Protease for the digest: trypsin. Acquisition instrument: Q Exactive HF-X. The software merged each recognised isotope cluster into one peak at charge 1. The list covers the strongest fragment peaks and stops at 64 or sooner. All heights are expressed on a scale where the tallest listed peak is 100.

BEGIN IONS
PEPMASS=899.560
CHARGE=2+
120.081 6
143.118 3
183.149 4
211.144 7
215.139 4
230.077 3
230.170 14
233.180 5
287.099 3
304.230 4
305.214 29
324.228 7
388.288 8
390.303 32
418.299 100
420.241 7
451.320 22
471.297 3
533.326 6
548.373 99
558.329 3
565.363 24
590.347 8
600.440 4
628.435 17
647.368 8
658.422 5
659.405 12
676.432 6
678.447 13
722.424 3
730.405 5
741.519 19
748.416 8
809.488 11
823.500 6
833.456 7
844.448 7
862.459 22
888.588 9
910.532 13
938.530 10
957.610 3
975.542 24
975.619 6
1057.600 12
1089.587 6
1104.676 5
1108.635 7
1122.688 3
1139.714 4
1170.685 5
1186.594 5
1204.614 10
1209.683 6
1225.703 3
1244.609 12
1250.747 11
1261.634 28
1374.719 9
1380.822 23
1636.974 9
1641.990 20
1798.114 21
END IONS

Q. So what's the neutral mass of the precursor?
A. Multiplying (m/z − 1.00728) by 2 gives a neutral mass of 1797.105 Da.

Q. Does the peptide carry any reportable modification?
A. Yes. Modification(s): a TMTpro tag on the N-terminus and a TMTpro tag on K10.

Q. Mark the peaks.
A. y_1 at 451.32 | y_2 at 548.37 | y_3 at 676.43 | y_4 at 823.50 | y_5 at 910.53 | y_6 at 1057.60 | y_7 at 1170.69 | y_9 at 1380.82 | b_1 at 418.30 | b_3 at 628.44 | b_4 at 741.52 | b_5 at 888.59 | b_6 at 975.62 | b_7 at 1122.69 | b_8 at 1250.75 | y_3-H2O at 658.42 | y_3-NH3 at 659.41 | b_6-H2O at 957.61 | b_7-H2O at 1104.68 | a_1 at 390.30 | a_3 at 600.44 | precursor at 1798.11 | internal PL-CO at 183.15 | internal PL at 211.14 | internal PLL at 324.23 | internal PLLF at 471.30 | internal PLLFS at 558.33 | immonium F at 120.08 | intact tag at 305.21

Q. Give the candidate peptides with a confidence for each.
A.
1. (+304.21)-LPLLFSFQPK(+304.21) [0.99]

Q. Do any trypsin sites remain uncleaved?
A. No.

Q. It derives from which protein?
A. Vacuolar protein sorting-associated protein 13A (LOC103054112, A0A9F2WHS5), residues 187 to 196.

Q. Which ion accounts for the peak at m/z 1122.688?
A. Ion: b_7. m/z: 1122.688. Corresponds to the first 7 residues (LPLLFSF), charge 1+.